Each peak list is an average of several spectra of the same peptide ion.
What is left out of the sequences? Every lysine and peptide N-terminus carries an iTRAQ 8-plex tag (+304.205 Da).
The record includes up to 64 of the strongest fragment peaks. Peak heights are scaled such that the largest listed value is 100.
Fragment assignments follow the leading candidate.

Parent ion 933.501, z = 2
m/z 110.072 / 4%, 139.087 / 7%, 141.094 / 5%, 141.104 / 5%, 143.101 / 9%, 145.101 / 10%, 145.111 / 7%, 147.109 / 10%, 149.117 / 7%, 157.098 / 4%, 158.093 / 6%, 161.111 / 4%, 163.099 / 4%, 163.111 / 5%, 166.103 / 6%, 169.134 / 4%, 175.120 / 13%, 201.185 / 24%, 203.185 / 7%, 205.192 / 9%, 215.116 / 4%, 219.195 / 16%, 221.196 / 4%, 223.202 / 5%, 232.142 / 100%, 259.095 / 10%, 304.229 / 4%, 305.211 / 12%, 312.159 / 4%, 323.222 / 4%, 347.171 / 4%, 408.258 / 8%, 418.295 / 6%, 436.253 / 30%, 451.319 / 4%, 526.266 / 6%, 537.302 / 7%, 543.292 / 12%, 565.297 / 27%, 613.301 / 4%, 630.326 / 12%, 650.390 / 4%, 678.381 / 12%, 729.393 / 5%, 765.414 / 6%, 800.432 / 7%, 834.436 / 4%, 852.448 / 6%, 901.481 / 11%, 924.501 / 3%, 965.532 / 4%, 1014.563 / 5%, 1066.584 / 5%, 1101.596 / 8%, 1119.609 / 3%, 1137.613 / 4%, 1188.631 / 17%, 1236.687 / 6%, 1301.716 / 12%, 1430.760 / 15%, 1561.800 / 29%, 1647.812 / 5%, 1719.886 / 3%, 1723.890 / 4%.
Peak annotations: [(175.120, "y1 +R"), (232.142, "y2 +G"), (347.171, "y3 +D"), (543.292, "y5 +PV"), (630.326, "y6 +S"), (729.393, "y7 +V"), (800.432, "y8 +A"), (901.481, "y9 +T"), (1014.563, "y10 +L"), (1101.596, "y11 +S"), (1188.631, "y12 +S"), (1301.716, "y13 +L"), (1430.760, "y14 +E"), (436.253, "b1 +M"), (565.297, "b2 +E"), (678.381, "b3 +L"), (765.414, "b4 +S"), (852.448, "b5 +S"), (965.532, "b6 +L"), (1066.584, "b7 +T"), (1137.613, "b8 +A"), (1236.687, "b9 +V"), (158.093, "y1-NH3"), (215.116, "y2-NH3"), (526.266, "y5-NH3"), (613.301, "y6-NH3"), (834.436, "b5-H2O"), (1119.609, "b8-H2O"), (408.258, "a1"), (537.302, "a2"), (650.390, "a3"), (924.501, "precursor-H2O(2+)"), (312.159, "int(PVD)"), (305.211, "tag ion")]
Best match: MELSSLTAVSPVDGR
ID confidence: confident, 99%
Modifications: only the fixed ones | Monoisotopic mass: 1864.9871 Da | Matched intensity: 63% | Source protein: Adenylosuccinate lyase (purB, P0AB89) | Location: 1-15 | Taxon: Escherichia coli | Order taken from the database: P11-V12

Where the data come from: The specimen is from Escherichia coli. Fragmentation by HCD.